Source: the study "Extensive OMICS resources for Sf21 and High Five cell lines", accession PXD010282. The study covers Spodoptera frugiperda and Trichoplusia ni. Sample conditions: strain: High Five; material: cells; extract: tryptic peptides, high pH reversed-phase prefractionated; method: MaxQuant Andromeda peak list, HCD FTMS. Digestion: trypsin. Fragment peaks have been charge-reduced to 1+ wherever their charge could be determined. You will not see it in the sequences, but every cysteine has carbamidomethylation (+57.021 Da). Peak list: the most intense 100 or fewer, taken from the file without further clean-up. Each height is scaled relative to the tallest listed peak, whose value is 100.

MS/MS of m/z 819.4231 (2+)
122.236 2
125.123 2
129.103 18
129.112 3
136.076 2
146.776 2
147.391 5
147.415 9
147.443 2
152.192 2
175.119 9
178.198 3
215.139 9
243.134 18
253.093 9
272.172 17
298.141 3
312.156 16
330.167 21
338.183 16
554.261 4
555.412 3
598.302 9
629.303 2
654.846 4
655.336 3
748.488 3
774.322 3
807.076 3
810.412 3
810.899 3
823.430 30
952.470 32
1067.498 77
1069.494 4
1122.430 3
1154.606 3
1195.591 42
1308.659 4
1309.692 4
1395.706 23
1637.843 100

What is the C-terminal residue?
That is arginine (R).

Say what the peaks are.
129.112 imm. R, 136.076 imm. Y, 175.119 y1, 215.139 a2, 243.134 b2, 312.156 b3-H2O, 330.167 b3, 338.183 y2, 554.261 y4, 598.302 y10 2+, 654.846 y11 2+, 810.412 precursor-H2O 2+, 810.899 precursor-NH3 2+, 823.430 y7, 952.470 y8, 1067.498 y9, 1154.606 b11-NH3, 1195.591 y10, 1395.706 y12, 1637.843 precursor

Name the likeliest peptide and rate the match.
LESLKDEGLVSEYR (prob. 0.99)

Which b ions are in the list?
b2 and b3.